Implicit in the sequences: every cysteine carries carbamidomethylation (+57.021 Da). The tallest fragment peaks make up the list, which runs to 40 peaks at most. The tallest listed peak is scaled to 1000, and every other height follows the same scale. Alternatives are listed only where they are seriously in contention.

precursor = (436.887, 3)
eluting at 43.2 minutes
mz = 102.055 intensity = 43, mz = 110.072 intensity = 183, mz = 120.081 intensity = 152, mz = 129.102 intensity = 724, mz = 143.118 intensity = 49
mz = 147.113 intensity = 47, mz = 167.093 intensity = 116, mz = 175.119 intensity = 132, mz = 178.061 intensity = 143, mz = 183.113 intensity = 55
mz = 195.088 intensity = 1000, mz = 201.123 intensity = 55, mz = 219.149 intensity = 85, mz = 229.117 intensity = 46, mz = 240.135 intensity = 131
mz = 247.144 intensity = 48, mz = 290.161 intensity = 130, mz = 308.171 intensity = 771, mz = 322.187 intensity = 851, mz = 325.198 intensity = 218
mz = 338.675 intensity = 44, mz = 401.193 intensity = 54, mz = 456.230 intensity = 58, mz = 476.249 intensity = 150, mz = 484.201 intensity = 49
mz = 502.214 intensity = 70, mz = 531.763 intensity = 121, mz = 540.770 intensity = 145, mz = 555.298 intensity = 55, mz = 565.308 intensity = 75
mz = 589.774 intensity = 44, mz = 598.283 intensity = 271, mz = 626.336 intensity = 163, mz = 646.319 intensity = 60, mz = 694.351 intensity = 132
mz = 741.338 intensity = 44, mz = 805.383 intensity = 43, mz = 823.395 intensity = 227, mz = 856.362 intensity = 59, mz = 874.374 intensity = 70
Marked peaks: immonium E (102.055), immonium F (120.081), y1 (175.119), a2 (201.123), b2 (229.117), y2 (322.187), y5-18^2 (338.675), y7^2 (476.249), DEKE internal (502.214), y8-18^2 (531.763), y8^2 (540.770), y4 (565.308), y9-17^2 (589.774), y9^2 (598.283), y5 (694.351), y6-18 (805.383), y6 (823.395)
Peptide: IDEKEEKDFR
Reliability: secure
Close rivals: none close
Modified residues: none
Chemical formula: C56H89N15O21
Share of listed intensity explained: 38%
Cleavages seen: 8 of 9
Source protein: Izumo sperm-egg fusion protein 3 (IZUMO3, Q5VZ72)
Precursor neutral mass: 1307.639 Da

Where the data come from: The sample comes from Homo sapiens. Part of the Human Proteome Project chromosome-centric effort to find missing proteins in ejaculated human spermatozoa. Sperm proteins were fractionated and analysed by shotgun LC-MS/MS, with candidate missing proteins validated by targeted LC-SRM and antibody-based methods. Sample details: material: ejaculated spermatozoa. The protease used was trypsin. Acquired with HCD fragmentation.